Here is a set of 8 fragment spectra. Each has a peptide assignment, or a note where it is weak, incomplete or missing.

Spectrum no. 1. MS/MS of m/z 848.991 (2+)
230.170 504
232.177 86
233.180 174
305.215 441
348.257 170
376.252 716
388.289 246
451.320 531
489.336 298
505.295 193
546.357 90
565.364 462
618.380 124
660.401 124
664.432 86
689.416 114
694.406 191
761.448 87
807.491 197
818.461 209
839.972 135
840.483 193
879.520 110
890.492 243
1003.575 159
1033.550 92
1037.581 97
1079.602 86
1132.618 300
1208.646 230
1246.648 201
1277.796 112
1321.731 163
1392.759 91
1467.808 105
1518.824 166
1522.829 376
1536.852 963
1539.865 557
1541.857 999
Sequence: [TMTpro]-AIGNTELENK[TMTpro] (confidence 0.99)
Fragment annotation: [(305.215, "cleaved tag"), (348.257, "a1"), (376.252, "b1"), (451.320, "y1"), (489.336, "b2"), (546.357, "b3"), (565.364, "y2"), (660.401, "b4"), (694.406, "y3"), (761.448, "b5"), (807.491, "y4"), (840.483, "prec-NH3++"), (890.492, "b6"), (1003.575, "b7"), (1037.581, "y6"), (1132.618, "b8"), (1208.646, "y8"), (1321.731, "y9")]

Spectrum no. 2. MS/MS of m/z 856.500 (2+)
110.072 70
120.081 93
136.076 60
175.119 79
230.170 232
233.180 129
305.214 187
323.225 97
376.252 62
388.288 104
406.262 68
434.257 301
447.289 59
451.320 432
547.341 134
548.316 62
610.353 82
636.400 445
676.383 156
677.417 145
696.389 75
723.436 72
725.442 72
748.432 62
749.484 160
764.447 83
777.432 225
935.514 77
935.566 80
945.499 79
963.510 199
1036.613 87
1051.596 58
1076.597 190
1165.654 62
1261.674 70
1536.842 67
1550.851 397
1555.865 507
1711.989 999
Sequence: [TMTpro]-EIETWIGQK[TMTpro] (confidence 0.95)
Fragment annotation: [(305.214, "cleaved tag"), (406.262, "a1"), (434.257, "b1"), (451.320, "y1"), (547.341, "b2"), (636.400, "y3"), (676.383, "b3"), (749.484, "y4"), (777.432, "b4"), (935.514, "a5"), (935.566, "y5"), (945.499, "b5-H2O"), (963.510, "b5"), (1036.613, "y6"), (1076.597, "b6"), (1165.654, "y7"), (1261.674, "b8"), (1711.989, "prec")]

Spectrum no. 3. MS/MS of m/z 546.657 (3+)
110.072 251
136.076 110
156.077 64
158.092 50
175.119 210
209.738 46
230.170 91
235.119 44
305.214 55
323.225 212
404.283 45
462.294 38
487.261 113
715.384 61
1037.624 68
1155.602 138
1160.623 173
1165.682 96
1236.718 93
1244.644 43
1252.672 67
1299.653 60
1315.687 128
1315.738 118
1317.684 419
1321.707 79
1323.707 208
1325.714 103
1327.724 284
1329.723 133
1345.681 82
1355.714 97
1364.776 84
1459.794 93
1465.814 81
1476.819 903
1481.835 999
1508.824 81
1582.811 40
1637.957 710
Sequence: none found

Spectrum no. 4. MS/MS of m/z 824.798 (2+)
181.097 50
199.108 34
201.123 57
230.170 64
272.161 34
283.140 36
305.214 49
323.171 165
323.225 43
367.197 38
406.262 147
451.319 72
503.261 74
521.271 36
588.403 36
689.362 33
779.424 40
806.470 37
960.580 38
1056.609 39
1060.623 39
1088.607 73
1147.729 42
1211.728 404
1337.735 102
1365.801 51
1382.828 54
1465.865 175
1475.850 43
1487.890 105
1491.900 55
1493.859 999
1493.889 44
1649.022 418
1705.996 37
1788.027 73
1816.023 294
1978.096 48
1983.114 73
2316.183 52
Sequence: no reliable match

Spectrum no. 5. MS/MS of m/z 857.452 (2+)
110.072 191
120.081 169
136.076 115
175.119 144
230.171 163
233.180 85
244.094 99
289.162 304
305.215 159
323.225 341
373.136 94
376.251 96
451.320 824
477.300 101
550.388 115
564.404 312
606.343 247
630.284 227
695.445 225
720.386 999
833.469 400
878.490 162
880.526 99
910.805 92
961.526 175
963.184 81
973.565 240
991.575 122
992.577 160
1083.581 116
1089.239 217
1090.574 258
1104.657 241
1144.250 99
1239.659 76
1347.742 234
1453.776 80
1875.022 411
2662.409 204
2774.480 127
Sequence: no peptide assigned

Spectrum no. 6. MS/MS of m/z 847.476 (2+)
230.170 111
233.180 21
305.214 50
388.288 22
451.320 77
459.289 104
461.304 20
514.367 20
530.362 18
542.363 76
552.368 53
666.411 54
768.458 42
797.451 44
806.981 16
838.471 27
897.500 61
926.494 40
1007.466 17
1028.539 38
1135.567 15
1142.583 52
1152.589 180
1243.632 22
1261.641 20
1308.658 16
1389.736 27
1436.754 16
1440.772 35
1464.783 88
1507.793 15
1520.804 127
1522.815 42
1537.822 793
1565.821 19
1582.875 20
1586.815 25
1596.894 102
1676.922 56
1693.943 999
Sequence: unassigned

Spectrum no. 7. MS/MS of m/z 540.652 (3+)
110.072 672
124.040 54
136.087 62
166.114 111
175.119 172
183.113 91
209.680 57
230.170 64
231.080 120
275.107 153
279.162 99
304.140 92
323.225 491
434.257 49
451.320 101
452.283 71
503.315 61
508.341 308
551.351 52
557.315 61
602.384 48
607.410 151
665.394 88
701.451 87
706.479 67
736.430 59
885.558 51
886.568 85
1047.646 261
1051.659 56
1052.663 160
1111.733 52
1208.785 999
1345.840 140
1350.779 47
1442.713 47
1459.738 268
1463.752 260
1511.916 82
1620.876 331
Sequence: unassigned

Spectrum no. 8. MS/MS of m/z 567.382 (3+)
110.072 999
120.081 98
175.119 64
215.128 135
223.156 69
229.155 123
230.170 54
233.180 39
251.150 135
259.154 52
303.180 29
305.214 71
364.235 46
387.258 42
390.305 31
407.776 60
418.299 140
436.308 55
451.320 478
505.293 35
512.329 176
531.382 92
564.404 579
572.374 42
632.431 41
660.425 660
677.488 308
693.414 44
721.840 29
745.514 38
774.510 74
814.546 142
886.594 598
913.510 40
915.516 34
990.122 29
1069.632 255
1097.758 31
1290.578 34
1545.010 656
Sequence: [TMTpro]-LLEILHLIK[TMTpro] (confidence 0.98)
Fragment annotation: [(110.072, "immonium H"), (223.156, "internal LH-CO"), (251.150, "internal LH"), (305.214, "cleaved tag"), (364.235, "internal ILH"), (390.305, "a1"), (407.776, "y4++"), (418.299, "b1"), (451.320, "y1"), (512.329, "b6++"), (531.382, "b2"), (564.404, "y2"), (632.431, "a3"), (660.425, "b3"), (677.488, "y3"), (814.546, "y4"), (886.594, "b5")]

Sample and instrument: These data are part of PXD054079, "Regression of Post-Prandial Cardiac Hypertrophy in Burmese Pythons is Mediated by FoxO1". Material from Python bivittatus was analysed. Cleavage enzyme: trypsin. Run on Q Exactive HF-X. Fragment m/z values are singly charged equivalents where a charge could be assigned, and as recorded otherwise.